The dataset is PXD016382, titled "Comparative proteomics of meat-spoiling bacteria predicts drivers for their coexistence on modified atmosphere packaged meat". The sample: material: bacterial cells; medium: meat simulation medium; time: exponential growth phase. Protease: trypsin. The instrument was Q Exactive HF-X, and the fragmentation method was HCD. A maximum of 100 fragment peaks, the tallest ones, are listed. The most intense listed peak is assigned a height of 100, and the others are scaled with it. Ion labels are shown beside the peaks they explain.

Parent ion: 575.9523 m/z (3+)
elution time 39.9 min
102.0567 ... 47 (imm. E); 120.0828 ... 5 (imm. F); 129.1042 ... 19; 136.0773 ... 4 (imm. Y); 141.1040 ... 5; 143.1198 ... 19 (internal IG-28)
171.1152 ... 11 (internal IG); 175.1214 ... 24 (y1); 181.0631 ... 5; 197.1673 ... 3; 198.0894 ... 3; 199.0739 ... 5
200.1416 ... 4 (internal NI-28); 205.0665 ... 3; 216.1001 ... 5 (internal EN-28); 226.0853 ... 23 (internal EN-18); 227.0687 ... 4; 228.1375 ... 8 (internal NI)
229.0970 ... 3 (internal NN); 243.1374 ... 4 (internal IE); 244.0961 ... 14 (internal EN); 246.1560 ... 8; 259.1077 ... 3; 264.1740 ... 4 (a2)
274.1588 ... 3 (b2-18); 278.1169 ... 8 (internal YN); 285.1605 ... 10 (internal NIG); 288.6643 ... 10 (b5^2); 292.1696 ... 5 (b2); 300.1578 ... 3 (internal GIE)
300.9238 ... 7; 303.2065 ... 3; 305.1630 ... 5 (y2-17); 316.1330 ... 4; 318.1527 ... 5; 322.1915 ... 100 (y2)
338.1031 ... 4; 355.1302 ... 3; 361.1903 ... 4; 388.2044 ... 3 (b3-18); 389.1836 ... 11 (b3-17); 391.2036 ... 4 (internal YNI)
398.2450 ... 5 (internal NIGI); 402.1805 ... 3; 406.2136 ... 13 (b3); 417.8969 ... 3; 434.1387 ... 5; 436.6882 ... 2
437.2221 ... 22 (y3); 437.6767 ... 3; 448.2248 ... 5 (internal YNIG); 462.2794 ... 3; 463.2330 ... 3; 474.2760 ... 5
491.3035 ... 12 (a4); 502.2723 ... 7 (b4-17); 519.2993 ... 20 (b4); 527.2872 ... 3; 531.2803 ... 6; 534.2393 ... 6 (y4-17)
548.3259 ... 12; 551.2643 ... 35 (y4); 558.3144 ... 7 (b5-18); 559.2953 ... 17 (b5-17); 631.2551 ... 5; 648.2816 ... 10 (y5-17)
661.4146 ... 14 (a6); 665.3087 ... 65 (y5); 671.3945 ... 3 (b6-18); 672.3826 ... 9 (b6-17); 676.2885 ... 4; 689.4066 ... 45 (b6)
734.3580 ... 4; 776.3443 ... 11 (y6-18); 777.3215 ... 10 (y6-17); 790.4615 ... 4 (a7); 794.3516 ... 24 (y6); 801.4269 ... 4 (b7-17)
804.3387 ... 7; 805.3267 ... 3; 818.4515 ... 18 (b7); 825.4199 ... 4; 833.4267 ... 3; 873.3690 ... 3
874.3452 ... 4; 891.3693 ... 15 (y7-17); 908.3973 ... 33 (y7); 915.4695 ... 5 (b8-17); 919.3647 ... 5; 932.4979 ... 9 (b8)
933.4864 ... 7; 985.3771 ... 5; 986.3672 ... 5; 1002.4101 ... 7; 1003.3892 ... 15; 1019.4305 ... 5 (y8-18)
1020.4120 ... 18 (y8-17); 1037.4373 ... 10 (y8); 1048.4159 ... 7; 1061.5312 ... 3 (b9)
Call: KYNIGIENENNDFR, probability 99%
PTMs: none | Calculated mass: 1724.8118 Da | Matched intensity: 78% | Cleavages seen: 12 of 13 | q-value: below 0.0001 | Protein: Phosphatase PAP2 family protein (C122C_0762, A0A9Q3SYH9)